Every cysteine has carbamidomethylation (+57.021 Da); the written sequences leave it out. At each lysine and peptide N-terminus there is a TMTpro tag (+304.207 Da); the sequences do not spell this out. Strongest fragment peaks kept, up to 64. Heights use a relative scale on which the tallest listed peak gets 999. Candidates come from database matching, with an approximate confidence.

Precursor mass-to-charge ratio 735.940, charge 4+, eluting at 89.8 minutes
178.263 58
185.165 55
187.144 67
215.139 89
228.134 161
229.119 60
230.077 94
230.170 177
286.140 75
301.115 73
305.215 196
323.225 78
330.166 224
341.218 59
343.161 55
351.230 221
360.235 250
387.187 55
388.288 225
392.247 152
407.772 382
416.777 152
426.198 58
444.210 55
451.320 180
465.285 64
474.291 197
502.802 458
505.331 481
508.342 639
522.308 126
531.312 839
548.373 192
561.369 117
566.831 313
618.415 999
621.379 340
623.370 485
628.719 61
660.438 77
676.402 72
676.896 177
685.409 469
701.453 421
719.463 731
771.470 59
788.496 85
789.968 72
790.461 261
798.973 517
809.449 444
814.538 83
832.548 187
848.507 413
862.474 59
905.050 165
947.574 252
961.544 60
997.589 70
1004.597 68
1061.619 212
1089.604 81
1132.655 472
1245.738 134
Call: SIITLDGGALVQVQKWDGK
How sure: very strong, 99%
Runners-up: none
Modifications: only the fixed ones
Monoisotopic mass: 2939.7266 Da
Intensity explained: 71%
Backbone bonds with an ion: 17 of 18
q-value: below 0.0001
Protein match: Fatty acid-binding protein, adipocyte (Fabp4, P04117)
Position in protein: 83-101
Species: Mus musculus
Precursor neutral mass: 2939.731 Da
Residues whose order the peaks leave open: Q12-V13
Fragment assignments: y(1) 451.320, y(2) 508.342, y(3) 623.370, y(4) 809.449, y(5)++ 621.379, y(6)++ 685.409, y(8)++ 798.973, y(9)++ 848.507, y(10)++ 905.050, y(13)++ 997.589, b(1) 392.247, b(2) 505.331, b(3) 618.415, b(4) 719.463, b(5) 832.548, b(6) 947.574, b(7) 1004.597, b(8) 1061.619, b(9) 1132.655, b(10) 1245.738, y(6)-H2O++ 676.402, y(6)-NH3++ 676.896, y(8)-H2O++ 789.968, y(8)-NH3++ 790.461, b(4)-H2O 701.453, b(5)-H2O 814.538, internal IT-CO 187.144, internal IT 215.139, internal VQ 228.134, internal LD 229.119, internal DGG 230.077, internal LDG 286.140, internal DGGA 301.115, internal TLD 330.166, internal LVQ 341.218, internal LDGG 343.161, internal TLDG 387.187, internal QK 561.369, internal VQK 660.438, internal QVQK 788.496, internal QKWD 862.474, intact tag 305.215

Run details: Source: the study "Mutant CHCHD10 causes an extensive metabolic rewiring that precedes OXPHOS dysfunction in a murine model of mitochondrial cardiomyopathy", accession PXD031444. This sample is of Mus musculus origin. Conditions of this sample: material: heart. Cleavage enzyme: trypsin. The peptide ions were fragmented by HCD; the mass spectrometer was Orbitrap Fusion Lumos.